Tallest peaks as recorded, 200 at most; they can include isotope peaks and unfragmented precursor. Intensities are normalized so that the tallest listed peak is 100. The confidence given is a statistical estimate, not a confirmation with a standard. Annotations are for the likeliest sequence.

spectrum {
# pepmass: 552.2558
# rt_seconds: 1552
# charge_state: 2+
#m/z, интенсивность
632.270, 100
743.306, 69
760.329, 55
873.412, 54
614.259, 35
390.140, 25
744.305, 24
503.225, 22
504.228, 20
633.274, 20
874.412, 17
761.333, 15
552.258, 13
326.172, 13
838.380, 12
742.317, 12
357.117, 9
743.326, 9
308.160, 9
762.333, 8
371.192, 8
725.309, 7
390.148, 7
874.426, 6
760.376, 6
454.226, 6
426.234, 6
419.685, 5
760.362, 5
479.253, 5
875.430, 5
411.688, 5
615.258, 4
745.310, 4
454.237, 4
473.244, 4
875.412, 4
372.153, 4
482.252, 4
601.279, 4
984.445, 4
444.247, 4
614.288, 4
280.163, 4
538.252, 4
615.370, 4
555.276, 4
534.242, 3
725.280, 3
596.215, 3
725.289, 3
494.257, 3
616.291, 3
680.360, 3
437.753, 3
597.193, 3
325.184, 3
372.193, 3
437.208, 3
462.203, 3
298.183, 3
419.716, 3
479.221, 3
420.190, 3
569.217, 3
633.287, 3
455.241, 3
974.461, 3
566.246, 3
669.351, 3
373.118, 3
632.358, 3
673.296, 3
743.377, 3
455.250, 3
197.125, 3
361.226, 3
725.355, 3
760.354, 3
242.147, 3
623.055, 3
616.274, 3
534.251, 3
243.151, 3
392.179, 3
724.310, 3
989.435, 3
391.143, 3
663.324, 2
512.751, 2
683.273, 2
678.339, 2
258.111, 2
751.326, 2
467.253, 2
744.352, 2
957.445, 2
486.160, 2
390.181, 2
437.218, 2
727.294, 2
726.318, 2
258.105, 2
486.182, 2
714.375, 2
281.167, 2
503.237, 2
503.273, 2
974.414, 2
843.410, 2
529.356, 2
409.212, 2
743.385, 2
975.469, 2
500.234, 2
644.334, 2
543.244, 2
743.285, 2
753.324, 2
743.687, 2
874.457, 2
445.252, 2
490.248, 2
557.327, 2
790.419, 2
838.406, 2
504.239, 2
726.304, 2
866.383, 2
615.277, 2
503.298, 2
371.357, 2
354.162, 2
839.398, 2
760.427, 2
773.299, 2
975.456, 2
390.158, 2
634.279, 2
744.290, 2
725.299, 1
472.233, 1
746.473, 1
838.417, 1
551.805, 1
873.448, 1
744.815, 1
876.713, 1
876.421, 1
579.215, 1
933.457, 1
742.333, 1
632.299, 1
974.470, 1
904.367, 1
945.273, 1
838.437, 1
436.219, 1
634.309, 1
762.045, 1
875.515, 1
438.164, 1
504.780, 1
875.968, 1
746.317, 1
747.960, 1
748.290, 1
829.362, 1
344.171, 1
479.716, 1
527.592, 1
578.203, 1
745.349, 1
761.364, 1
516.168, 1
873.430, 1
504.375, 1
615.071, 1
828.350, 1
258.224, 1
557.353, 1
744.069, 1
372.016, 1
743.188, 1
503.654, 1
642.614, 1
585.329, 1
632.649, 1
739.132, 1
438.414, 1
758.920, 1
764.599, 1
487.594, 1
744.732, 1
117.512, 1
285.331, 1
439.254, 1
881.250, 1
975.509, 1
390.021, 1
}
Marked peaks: y2 +Y(ph)K at 390.140, y3 +L at 503.225, y4 +E at 632.270, y5 +Q at 760.329, y6 +L at 873.412, y6++ at 437.208, y7 +T at 974.461, b4 at 472.233, b5 +E at 601.279, b6 +L at 714.375, y2-NH3 at 373.118, y4-H2O at 614.259, y5-H2O at 742.317, y5-NH3 at 743.306, y5-NH3++ at 372.153, y7-NH3 at 957.445, y7-NH3++ at 479.221, b3-H2O at 326.172, b4-H2O at 454.226, a4 at 444.247, precursor-H3PO4++ at 503.273, precursor-H2O++ at 543.244, precursor++ at 552.258, int. LQE at 371.192, int. ELY(ph) at 486.160, a4 isotope at 445.252, y4-H2O isotope at 615.258, y6 isotope at 874.412, y6 2nd isotope at 875.412, y7 isotope at 975.456, y7 isotope at 975.469
Best match: ETLQELY(ph)K
ID confidence: almost certain, 99%
Mods: phosphorylation on Y7 | Monoisotopic mass: 1102.4948 Da | Error: +2.1 ppm | Explained intensity: 50% | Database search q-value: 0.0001 | From protein: RING-type E3 ubiquitin-protein ligase PPIL2 (PPIL2, Q13356) | Species: Homo sapiens | Measured neutral mass: 1102.497 Da | Residues whose order the peaks leave open: Y7-K8

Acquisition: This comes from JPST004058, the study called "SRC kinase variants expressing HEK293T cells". Species of origin: Homo sapiens. Conditions of this sample: strain: HEK293T; material: cell lysate; extract: TiO2 phosphopeptide enrichment. Peptides were produced with trypsin as the protease.